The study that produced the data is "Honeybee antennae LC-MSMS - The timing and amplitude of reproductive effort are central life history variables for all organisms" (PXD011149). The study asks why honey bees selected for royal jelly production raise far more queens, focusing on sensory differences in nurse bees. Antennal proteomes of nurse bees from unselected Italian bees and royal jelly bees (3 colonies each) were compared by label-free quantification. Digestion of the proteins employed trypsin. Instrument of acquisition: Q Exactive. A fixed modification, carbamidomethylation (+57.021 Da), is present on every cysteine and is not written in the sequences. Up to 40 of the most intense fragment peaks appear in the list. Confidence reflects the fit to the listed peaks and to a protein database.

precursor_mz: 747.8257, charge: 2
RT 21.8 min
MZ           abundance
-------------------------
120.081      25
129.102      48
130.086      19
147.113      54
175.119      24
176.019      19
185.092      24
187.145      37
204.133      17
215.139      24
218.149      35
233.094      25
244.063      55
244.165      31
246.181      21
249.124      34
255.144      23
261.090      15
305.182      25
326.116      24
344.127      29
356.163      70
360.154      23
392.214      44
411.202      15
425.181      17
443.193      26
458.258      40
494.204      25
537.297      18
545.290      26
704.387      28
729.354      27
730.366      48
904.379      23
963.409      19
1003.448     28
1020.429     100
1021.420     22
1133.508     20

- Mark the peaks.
  129.102 y(1)-18 | 130.086 y(1)-17 | 147.113 y(1) | 233.094 a(2) | 246.181 y(2) | 261.090 b(2) | 344.127 b(3)-18 | 458.258 y(4) | 545.290 y(5) | 963.409 y(8) | 1020.429 y(9) | 1133.508 y(10)

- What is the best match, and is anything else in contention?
  EMTIGCEESPDVK, 99%

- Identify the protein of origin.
  Phosphotriesterase-related protein isoform X1 (411691, A0A7M7R590), residues 153 to 165.

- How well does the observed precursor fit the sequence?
  Referenced to the computed m/z of 747.8262, the error is -0.6 ppm.

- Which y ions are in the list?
  y1, y2, y4, y5, y8, y9 and y10.

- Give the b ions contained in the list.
  b2.